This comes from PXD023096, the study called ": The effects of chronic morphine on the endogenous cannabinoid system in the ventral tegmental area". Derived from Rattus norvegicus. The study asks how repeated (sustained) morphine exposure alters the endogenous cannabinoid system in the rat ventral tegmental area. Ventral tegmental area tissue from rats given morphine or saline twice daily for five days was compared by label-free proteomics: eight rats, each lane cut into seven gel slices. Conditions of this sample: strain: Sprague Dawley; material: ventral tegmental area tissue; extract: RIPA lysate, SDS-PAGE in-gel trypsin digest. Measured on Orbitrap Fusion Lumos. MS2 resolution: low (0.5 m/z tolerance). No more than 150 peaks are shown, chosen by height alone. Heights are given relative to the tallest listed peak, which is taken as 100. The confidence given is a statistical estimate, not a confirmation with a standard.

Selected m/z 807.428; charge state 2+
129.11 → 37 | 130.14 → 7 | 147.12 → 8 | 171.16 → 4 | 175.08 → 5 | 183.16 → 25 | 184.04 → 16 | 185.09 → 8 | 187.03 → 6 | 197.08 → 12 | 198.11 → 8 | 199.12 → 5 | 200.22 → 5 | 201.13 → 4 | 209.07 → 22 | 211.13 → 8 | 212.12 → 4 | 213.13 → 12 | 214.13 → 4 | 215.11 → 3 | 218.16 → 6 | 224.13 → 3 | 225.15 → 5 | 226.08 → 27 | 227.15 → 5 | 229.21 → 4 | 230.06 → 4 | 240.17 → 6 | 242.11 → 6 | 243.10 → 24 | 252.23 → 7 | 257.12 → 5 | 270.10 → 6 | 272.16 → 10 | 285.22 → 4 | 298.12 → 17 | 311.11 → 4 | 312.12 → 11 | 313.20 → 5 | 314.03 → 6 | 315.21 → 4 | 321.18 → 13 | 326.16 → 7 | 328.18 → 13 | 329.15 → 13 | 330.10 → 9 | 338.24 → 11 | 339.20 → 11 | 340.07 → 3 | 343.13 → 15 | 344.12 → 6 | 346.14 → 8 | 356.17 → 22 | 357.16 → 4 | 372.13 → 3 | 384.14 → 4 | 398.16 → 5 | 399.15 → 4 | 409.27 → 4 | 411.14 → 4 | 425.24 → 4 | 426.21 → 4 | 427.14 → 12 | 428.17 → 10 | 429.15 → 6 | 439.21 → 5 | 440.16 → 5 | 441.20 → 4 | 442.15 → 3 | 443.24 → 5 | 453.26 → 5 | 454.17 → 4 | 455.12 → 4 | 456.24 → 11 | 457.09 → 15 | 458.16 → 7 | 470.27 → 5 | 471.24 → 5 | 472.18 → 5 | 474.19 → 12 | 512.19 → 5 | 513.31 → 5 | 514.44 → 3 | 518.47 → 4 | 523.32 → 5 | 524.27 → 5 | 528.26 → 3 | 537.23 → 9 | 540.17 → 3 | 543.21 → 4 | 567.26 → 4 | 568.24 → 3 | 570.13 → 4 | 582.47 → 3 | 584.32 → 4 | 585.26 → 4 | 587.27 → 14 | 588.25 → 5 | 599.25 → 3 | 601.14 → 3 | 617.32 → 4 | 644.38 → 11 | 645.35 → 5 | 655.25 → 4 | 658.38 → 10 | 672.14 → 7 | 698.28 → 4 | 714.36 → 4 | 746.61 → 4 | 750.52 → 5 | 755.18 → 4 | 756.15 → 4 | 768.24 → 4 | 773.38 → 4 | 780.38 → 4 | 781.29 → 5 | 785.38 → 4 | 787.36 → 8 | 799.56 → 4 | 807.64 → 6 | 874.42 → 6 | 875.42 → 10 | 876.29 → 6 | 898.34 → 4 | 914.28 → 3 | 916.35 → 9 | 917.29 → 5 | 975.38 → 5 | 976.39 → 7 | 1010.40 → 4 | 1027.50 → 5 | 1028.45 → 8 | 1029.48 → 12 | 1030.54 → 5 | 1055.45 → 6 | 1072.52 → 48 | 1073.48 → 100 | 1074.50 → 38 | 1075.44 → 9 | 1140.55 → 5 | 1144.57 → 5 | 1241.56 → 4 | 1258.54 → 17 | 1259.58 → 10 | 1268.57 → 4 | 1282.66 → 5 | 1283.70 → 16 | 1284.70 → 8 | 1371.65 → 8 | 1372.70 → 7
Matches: unidentified